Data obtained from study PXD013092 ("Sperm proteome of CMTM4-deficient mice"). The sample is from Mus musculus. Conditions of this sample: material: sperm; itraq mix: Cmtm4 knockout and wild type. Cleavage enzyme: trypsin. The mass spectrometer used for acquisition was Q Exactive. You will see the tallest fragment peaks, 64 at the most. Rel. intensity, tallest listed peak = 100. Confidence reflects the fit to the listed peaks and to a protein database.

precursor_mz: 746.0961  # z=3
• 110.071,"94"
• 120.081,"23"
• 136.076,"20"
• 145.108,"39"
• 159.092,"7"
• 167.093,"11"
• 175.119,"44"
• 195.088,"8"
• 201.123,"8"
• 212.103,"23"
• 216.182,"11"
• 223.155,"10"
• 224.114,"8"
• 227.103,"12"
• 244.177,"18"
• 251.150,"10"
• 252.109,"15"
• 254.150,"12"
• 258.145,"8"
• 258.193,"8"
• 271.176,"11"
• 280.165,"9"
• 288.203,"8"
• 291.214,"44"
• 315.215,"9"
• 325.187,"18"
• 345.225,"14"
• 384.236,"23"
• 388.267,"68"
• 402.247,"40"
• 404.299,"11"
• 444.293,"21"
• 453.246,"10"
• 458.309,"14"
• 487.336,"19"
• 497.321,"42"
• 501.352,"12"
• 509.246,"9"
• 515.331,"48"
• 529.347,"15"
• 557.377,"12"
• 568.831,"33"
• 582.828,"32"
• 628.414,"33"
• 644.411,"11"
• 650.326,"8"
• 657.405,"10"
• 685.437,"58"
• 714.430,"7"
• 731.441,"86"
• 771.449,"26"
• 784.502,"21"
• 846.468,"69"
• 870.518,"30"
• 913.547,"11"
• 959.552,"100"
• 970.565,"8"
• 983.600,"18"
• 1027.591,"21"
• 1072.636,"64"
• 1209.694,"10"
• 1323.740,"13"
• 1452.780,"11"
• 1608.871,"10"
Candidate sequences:
1. [iTRAQ4plex]-VASLIGVEGGHLIDSSLGVLR: 99%
Modified residues: an iTRAQ 4-plex tag on the N-terminus | Formula: C96[13C]3H170N27[15N]O30 | Calculated mass: 2235.2709 Da | Matched intensity: 69% | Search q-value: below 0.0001 | Protein match: Dipeptidase 1 (Dpep1, P31428) | Residues: 134-154 | Measured neutral mass: 2235.266 Da | Residues whose order the peaks leave open: G18-V19
Interpreted peaks:
110.071 → imm H
145.108 → cleaved tag
167.093 → internal-GH-CO
175.119 → y1
195.088 → internal-GH
201.123 → internal-SL
216.182 → a1
223.155 → internal-HL-CO
244.177 → b1
251.150 → internal-HL
252.109 → internal-GGH
258.145 → internal-SLG
271.176 → y2-NH3
288.203 → y2
315.215 → b2
384.236 → b3-H2O
402.247 → b3
444.293 → y4
487.336 → a4
497.321 → b4-H2O
515.331 → b4
557.377 → y5
582.828 → b11^2+
628.414 → b5
644.411 → y6
685.437 → b6
731.441 → y7
784.502 → b7
846.468 → y8
913.547 → b8
959.552 → y9
970.565 → b9
1027.591 → b10
1072.636 → y10
1209.694 → y11
1323.740 → y13
1452.780 → y14
1608.871 → y16